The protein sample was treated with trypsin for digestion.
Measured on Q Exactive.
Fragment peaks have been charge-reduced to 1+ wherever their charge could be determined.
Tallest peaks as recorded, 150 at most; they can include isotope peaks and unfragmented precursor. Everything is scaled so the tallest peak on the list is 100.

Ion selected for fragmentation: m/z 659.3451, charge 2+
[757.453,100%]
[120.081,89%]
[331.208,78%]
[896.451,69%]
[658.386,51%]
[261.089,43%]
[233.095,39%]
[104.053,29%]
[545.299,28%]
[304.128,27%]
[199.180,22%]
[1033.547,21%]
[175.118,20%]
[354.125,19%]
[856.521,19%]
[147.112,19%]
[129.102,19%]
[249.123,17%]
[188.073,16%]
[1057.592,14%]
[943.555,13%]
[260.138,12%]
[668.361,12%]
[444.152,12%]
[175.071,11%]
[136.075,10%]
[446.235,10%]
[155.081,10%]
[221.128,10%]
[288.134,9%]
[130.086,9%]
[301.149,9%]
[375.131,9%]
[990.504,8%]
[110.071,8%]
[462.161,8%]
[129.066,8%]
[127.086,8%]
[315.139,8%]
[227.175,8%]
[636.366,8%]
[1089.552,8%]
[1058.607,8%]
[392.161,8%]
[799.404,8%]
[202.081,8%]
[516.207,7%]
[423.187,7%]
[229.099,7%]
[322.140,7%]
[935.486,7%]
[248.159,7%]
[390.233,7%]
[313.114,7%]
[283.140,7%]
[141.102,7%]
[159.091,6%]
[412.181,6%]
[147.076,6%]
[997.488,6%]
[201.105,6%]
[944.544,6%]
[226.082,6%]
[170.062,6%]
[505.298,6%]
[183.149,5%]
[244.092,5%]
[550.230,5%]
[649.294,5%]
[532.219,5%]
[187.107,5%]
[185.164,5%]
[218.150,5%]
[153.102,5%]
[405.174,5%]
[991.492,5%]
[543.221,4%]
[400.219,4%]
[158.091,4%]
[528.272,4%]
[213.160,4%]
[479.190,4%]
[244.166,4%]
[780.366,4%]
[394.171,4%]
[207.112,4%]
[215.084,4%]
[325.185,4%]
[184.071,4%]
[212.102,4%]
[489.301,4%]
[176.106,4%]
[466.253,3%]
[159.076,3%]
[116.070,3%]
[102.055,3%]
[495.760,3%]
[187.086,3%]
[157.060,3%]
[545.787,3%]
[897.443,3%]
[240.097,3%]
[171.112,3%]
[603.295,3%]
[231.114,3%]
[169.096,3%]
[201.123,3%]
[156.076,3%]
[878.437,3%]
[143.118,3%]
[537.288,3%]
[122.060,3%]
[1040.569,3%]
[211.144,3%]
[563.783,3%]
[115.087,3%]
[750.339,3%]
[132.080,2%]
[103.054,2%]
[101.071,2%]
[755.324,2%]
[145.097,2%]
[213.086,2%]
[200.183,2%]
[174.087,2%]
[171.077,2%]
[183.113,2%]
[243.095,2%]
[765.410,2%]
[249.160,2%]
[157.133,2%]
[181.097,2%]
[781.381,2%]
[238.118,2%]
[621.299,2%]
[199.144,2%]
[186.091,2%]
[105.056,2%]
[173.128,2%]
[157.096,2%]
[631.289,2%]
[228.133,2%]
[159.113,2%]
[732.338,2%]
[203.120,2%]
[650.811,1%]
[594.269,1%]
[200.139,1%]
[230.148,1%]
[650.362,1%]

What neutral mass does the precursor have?
Applying (m/z − 1.00728) × 2 yields 1316.676 Da.

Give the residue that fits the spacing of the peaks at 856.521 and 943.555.
The two peaks differ by 87.034; this matches serine (S), residue mass 87.032.

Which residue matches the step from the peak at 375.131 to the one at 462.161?
The gap equals 87.030 and corresponds to serine (S), which has a residue mass of 87.032.

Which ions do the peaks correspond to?
175.12 = y1 +R; 331.21 = y3 +GV; 446.24 = y4 +D; 545.30 = y5 +V; 757.45 = y7 +VI; 856.52 = y8 +V; 943.56 = y9 +S; 1057.59 = y10 +N; 261.09 = b2 +ME; 375.13 = b3 +N; 462.16 = b4 +S; 158.09 = y1-NH3; 528.27 = y5-NH3; 1040.57 = y10-NH3; 444.15 = b4-H2O; 543.22 = b5-H2O; 233.10 = a2; 283.14 = internal NSV-H2O; 301.15 = internal NSV; 400.22 = internal NSVV; 102.06 = immonium E; 104.05 = immonium M; 105.06 = immonium M isotope

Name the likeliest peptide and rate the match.
* MENSVVIVDGVR	99%

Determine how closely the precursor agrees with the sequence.
Referenced to the computed m/z of 659.3452, the error is -0.1 ppm.

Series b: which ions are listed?
b2, b3 and b4.

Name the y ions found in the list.
y1, y3, y4, y5, y7, y8, y9 and y10.